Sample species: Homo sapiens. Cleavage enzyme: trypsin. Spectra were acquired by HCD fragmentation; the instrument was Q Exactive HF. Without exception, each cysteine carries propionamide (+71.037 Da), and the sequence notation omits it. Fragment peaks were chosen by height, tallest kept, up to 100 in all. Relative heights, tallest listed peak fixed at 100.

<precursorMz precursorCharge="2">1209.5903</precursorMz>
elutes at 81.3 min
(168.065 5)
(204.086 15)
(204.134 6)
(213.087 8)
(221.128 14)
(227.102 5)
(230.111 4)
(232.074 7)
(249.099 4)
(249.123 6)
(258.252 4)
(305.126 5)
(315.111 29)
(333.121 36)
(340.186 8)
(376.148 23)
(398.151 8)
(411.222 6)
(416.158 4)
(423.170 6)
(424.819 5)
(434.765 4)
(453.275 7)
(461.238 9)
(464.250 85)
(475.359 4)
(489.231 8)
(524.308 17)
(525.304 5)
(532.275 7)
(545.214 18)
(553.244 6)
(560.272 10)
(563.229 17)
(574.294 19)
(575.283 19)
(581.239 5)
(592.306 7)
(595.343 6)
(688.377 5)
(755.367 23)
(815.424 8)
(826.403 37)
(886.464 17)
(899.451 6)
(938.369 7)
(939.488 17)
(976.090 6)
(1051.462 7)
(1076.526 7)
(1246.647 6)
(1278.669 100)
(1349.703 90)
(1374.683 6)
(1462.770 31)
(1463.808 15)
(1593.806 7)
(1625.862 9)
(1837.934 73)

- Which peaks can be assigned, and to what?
  204.134: y2
464.250: y4
592.306: y5
755.367: y6
826.403: y7
939.488: y8
1278.669: y11
1349.703: y12
1462.770: y13
1625.862: y14
1837.934: y16
249.123: b2
423.170: b3
581.239: b5
575.283: y5-17
1076.526: y19-18^2
563.229: b5-18
938.369: b8-18
1051.462: b9-18
221.128: a2
553.244: a5
213.087: int. PD
227.102: int. PE
232.074: int. CG
315.111: int. CGT-18
333.121: int. CGT
340.186: int. PEI
376.148: int. PDY
411.222: int. IAPE
489.231: int. PDYI
524.308: int. PEIIA
560.272: int. PDYIA

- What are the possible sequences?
  TFCGTPDYIAPEIIAYQPYGK
ID confidence: very strong, 99%

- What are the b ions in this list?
  b2, b3 and b5.

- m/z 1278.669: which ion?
  The peak at m/z 1278.669 is assigned to y11, which represents the last 11 residues (PEIIAYQPYGK), charge 1+.